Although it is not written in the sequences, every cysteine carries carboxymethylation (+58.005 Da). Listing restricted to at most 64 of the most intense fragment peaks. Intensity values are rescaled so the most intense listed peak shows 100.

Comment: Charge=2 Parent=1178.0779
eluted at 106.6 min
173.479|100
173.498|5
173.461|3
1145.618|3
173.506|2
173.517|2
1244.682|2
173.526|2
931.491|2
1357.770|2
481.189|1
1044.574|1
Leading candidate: TTFGGSCSAQLVTLELQGESLR
Probability correct: 60%
Ions assigned: y10+ (1145.618), y11+ (1244.682), y8+ (931.491), y12+ (1357.770), y9+ (1044.574)

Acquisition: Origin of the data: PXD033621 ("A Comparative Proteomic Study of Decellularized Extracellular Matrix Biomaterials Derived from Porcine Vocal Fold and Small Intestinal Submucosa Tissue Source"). Sample species: Sus scrofa. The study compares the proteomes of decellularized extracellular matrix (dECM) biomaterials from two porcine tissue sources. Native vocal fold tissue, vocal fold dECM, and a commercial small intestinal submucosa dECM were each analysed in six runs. Conditions of this sample: material: vocal fold; treatment: decellularized. The proteins underwent trypsin digestion. Acquired on Orbitrap Fusion.